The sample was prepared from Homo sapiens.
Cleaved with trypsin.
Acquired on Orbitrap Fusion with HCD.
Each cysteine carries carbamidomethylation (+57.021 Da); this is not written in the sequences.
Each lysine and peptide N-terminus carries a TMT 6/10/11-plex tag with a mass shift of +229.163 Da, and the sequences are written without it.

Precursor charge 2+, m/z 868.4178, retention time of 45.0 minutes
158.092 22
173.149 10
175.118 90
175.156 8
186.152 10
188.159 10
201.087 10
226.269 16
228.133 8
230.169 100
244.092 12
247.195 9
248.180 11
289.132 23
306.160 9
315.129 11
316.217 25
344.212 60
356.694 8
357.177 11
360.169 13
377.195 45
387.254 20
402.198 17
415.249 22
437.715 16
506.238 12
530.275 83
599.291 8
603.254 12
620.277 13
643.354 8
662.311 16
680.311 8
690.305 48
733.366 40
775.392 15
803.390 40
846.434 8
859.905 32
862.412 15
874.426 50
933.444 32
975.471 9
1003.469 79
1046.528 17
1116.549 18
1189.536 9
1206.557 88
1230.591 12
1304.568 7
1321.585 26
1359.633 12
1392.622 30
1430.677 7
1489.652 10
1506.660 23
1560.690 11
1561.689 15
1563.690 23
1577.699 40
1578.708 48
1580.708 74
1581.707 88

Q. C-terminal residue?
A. It is arginine (R).

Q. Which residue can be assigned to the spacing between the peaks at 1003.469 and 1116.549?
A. Measured gap 113.080 versus residue mass 113.084: a match to leucine or isoleucine (L/I).

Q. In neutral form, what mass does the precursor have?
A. The calculation (m/z − 1.00728) × 2 returns 1734.821 Da.

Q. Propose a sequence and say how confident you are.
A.
* NADCLAELNEAMR (99%)

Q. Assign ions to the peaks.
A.
| m/z | ion |
|---|---|
| 158.09 | y1-NH3 |
| 175.12 | y1 |
| 201.09 | AE internal |
| 228.13 | LN internal |
| 230.17 | cleaved tag |
| 244.09 | NE internal |
| 289.13 | y2-NH3 |
| 306.16 | y2 |
| 315.13 | NEA internal |
| 316.22 | a1 |
| 344.21 | b1 |
| 357.18 | ELN internal |
| 360.17 | y3-NH3 |
| 377.20 | y3 |
| 387.25 | a2 |
| 415.25 | b2 |
| 506.24 | y4 |
| 530.28 | b3 |
| 603.25 | y5-NH3 |
| 620.28 | y5 |
| 662.31 | a4 |
| 690.31 | b4 |
| 733.37 | y6 |
| 775.39 | a5 |
| 803.39 | b5 |
| 846.43 | a6 |
| 859.91 | prec-NH3++ |
| 862.41 | y7 |
| 874.43 | b6 |
| 933.44 | y8 |
| 975.47 | a7 |
| 1003.47 | b7 |
| 1046.53 | y9 |
| 1116.55 | b8 |
| 1189.54 | y10-NH3 |
| 1206.56 | y10 |
| 1230.59 | b9 |
| 1304.57 | y11-NH3 |
| 1321.59 | y11 |
| 1359.63 | b10 |
| 1392.62 | y12 |
| 1430.68 | b11 |

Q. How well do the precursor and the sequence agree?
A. Calculated m/z: 868.4189; error: -1.2 ppm.

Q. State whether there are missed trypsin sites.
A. Count: 0.